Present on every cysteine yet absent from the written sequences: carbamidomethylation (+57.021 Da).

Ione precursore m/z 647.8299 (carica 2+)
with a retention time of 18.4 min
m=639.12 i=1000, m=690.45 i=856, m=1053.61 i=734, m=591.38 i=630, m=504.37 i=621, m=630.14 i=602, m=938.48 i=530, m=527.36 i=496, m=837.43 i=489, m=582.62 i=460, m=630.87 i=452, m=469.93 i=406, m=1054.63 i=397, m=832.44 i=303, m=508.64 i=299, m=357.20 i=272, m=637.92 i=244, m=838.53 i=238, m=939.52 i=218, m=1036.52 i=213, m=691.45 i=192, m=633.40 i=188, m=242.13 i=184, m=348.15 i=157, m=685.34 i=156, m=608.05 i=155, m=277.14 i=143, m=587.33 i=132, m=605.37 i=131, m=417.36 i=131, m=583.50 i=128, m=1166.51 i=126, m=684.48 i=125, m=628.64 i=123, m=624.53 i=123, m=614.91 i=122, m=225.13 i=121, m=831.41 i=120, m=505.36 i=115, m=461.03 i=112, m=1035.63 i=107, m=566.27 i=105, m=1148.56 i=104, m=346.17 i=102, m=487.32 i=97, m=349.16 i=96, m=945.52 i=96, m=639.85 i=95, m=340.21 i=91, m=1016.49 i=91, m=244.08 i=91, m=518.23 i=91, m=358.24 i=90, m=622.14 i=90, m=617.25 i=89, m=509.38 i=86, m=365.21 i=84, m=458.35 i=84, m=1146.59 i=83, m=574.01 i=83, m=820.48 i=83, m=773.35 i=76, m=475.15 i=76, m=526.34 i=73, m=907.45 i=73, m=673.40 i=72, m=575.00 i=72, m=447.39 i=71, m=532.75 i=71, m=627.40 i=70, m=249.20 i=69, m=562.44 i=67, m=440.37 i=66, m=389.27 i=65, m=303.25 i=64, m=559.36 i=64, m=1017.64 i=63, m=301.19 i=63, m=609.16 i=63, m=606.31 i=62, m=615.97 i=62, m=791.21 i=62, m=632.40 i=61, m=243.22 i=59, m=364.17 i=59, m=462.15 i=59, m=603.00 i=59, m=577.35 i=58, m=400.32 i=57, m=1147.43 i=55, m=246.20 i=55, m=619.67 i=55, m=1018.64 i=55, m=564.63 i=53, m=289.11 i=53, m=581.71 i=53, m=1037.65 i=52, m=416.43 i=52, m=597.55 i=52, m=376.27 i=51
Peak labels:
y2 +RK	303.25
y3 +N	417.36
y4 +S	504.37
y5 +W	690.45
y6 +F	837.43
y7 +T	938.48
y7++	469.93
y8 +D	1053.61
y8++	527.36
y9++ +Q	591.38
b2 +LQ	242.13
b3 +D	357.20
b4 +T	458.35
b5 +F	605.37
b9	1148.56
y3-NH3	400.32
y4-NH3	487.32
y5-NH3	673.40
y6-NH3	820.48
y8-NH3	1036.52
b2-NH3	225.13
b3-NH3	340.21
b4-H2O	440.37
b5-H2O	587.33
b6-H2O	773.35
a5	577.35
prec-H2O++	639.12
b3 M+1	358.24
y4 M+1	505.36
b5 M+1	606.31
y5 M+1	691.45
y6 M+1	838.53
y7 M+1	939.52
y8-NH3 M+1	1037.65
y8 M+1	1054.63
Candidates: {"LQDTFWSNRK": "99%"}
PTMs: none
Formula: C58H87N17O17
Calculated monoisotopic mass: 1293.6466 Da
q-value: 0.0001
Taxon: Trypanosoma brucei
Neutral mass: 1293.645 Da

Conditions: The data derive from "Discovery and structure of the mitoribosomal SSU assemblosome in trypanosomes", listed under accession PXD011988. The sample was sourced from Trypanosoma brucei brucei TREU927. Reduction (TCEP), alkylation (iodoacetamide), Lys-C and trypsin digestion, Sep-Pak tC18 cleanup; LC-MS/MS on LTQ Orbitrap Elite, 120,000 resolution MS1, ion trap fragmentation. Recorded for this sample: strain: TREU927; material: affinity-purified mitoribosomal small subunit assembly intermediate. Enzyme: trypsin. Analysis was carried out on LTQ Orbitrap Elite. Fragments were measured at unit resolution, so match them within 0.5 m/z.